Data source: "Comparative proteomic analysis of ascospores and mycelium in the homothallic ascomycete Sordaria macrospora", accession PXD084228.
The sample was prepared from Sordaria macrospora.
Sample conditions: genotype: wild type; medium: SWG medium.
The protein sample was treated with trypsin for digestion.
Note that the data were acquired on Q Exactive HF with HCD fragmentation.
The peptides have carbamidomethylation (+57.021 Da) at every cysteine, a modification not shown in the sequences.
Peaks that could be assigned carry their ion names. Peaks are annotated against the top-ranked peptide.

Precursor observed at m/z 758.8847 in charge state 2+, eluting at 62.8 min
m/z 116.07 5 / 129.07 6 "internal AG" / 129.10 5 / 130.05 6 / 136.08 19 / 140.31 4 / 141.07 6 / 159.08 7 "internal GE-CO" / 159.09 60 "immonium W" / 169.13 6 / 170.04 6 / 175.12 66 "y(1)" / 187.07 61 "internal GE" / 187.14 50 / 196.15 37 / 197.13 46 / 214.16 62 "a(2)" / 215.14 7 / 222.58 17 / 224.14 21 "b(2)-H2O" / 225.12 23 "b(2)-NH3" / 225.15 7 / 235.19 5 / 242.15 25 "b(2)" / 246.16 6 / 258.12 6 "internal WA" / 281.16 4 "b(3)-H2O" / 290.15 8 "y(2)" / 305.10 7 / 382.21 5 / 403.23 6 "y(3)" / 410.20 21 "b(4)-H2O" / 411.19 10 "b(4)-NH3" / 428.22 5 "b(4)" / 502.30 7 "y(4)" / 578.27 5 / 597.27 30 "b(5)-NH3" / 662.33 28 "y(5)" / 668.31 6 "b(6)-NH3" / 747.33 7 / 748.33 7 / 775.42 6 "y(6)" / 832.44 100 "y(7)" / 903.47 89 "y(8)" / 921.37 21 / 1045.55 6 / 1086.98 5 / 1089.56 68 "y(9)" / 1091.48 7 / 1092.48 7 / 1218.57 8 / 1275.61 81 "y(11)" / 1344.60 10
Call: QLGEWAGLCVLDR - almost certain, 99%
PTMs: only the fixed ones
Molecular formula: C66H105N19O20S
Mass error: +2.9 ppm
Explained intensity: 71%
Bonds covered: 10 of 12
From protein: 40S ribosomal protein S12 (SMACR_02194, A0A8S8ZUY9)
Residues: 100-112
Measured neutral mass: 1515.755 Da
Stretches of unproven order: Q1-L2, G3-E4